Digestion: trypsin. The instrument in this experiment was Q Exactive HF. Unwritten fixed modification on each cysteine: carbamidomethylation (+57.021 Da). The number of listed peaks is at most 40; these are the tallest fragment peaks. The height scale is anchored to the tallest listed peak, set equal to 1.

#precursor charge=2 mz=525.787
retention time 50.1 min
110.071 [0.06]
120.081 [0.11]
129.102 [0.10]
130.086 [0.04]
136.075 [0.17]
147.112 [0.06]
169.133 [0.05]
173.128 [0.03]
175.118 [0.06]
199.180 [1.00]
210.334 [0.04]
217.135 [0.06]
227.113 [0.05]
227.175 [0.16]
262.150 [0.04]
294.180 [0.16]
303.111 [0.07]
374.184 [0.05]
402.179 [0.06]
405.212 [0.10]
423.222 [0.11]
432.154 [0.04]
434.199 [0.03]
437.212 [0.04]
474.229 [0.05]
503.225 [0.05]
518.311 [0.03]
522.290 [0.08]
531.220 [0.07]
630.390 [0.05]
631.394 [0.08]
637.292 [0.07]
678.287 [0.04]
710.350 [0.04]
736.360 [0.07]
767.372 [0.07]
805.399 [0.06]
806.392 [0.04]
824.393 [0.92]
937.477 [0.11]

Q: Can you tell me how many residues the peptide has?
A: 10 residues long.

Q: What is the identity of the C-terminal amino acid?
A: Lysine, K.

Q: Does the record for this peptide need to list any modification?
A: No reportable modification.

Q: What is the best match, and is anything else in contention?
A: LIGGGMVEFK
Confidence: 99%

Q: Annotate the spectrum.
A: 199.18 a2, 824.39 y8, 294.18 y2, 227.18 b2, 423.22 y3, 937.48 y9, 120.08 imm. F, 129.10 y1-18, 405.21 y3-18, 522.29 y4, 767.37 y7, 303.11 GGGM internal, 147.11 y1, 710.35 y6, 130.09 y1-17